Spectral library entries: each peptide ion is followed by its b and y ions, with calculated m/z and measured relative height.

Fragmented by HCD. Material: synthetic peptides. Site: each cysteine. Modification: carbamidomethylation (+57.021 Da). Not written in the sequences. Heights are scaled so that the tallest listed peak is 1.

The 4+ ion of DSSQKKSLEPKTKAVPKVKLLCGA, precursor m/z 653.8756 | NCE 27
```text
537.332=1.000 y15+++
493.297=0.833 y9++
814.454=0.833 b15++
543.305=0.500 b15+++
805.495=0.500 y15++
307.107=0.333 y3
618.355=0.333 b17+++
760.439=0.333 y7
769.465=0.333 b21+++
985.586=0.333 y9
1003.505=0.333 b9
732.448=0.167 y20+++
804.145=0.167 y22+++
822.809=0.167 b22+++
```

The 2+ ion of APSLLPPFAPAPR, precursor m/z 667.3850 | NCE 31
```text
852.473=1.000 y8
426.740=0.240 y8++
369.213=0.140 b4
965.557=0.100 y9
755.420=0.090 y7
482.297=0.080 b5
256.129=0.070 b3
175.119=0.050 y1
1165.673=0.050 y11
169.097=0.040 b2
378.214=0.030 y7++
440.262=0.030 y4
1078.641=0.020 y10
272.172=0.010 y2
511.299=0.010 y5
```

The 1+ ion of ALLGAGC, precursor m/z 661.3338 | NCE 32
```text
477.213=1.000 y5
364.129=0.790 y4
236.070=0.720 y2
426.271=0.540 b5
307.107=0.370 y3
179.048=0.340 y1
355.234=0.320 b4
483.293=0.230 b6
185.128=0.200 b2
298.213=0.080 b3
590.297=0.070 y6
```

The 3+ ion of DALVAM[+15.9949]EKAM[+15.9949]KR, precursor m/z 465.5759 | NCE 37
```text
175.119=1.000 y1
498.752=0.662 y8++
548.286=0.468 y9++
187.071=0.442 b2
521.286=0.351 y4
463.233=0.260 y7++
778.424=0.247 y6
300.155=0.195 b3
604.828=0.182 y10++
649.381=0.169 y5
303.214=0.091 y2
325.194=0.078 y5++
450.249=0.078 y3
389.716=0.065 y6++
640.347=0.052 y11++
925.459=0.052 y7
996.497=0.039 y8
```

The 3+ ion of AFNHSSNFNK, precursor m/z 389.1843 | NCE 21
```text
474.220=1.000 y8++
547.754=0.930 y9++
417.199=0.160 y7++
696.331=0.130 y6
219.113=0.100 b2
408.224=0.050 y3
522.267=0.050 y4
609.299=0.050 y5
147.113=0.040 y1
261.156=0.040 y2
833.390=0.030 y7
235.611=0.020 b4++
758.322=0.010 b7
```

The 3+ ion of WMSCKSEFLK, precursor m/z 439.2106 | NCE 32
```text
147.113=1.000 y1
623.340=0.746 y5
499.752=0.672 y8++
565.273=0.433 y9++
260.197=0.358 y2
456.236=0.358 y7++
751.435=0.358 y6
407.265=0.284 y3
998.498=0.194 y8
911.466=0.179 y7
536.308=0.149 y4
376.221=0.060 y6++
405.159=0.045 b3
318.127=0.030 b2
565.190=0.030 b4
585.260=0.015 b9++
```

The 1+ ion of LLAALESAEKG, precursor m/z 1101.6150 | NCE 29
```text
491.246=1.000 y5
369.250=0.890 b4
620.289=0.450 y6
898.488=0.430 b9
298.213=0.410 b3
611.376=0.390 b6
482.334=0.380 b5
733.373=0.350 y7
769.445=0.320 b8
698.408=0.310 b7
875.447=0.290 y9
804.410=0.270 y8
1026.583=0.200 b10
204.134=0.170 y2
404.214=0.170 y4
227.175=0.120 b2
333.177=0.080 y3
988.531=0.040 y10
```

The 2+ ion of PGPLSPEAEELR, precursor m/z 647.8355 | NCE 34
```text
843.421=1.000 y7
930.453=0.640 y8
155.081=0.300 b2
175.119=0.160 y1
288.203=0.150 y2
617.325=0.140 y5
1197.611=0.140 y11
252.134=0.130 b3
1043.537=0.130 y9
452.250=0.090 b5
570.798=0.080 y10++
746.368=0.080 y6
422.214=0.070 y7++
1140.589=0.070 y10
365.218=0.060 b4
417.246=0.040 y3
465.730=0.030 y8++
546.288=0.020 y4
1007.468=0.010 b10
```

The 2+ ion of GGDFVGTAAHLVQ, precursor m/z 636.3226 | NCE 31
```text
796.431=1.000 y8
230.077=0.500 b3
377.146=0.400 b4
147.076=0.350 y1
895.500=0.320 y9
496.288=0.170 y4
1026.500=0.150 b11
476.214=0.140 b5
739.410=0.140 y7
638.362=0.120 y6
567.325=0.110 y5
1125.569=0.090 b12
246.145=0.060 y2
1042.568=0.060 y10
115.050=0.050 b2
913.416=0.050 b10
```

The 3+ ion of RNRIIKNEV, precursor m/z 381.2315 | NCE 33
```text
327.214=1.000 b5++
391.261=0.950 b6++
448.283=0.820 b7++
512.804=0.470 b8++
214.130=0.450 b3++
118.086=0.370 y1
270.672=0.330 b4++
653.421=0.170 b5
271.151=0.060 b2
427.252=0.060 b3
489.267=0.030 y4
540.336=0.030 b4
```

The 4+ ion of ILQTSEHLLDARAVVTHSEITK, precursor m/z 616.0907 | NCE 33
```text
656.373=1.000 y12++
703.043=0.261 y19+++
227.175=0.227 b2
437.917=0.216 y12+++
597.336=0.216 y16+++
783.424=0.216 y21+++
147.113=0.205 y1
745.729=0.205 y20+++
248.160=0.182 y2
770.428=0.182 y14++
826.970=0.182 y15++
1003.537=0.170 y18++
669.360=0.159 y18+++
1054.061=0.136 y19++
713.886=0.125 y13++
714.378=0.114 y6
895.500=0.114 y16++
577.319=0.091 y5
809.415=0.080 b7
361.245=0.068 y3
815.426=0.068 y7
476.260=0.057 y13+++
772.417=0.057 b21+++
960.021=0.057 y17++
1150.610=0.057 b10
355.234=0.045 b3
490.287=0.045 y4
640.350=0.045 y17+++
914.494=0.045 y8
408.217=0.034 y7++
```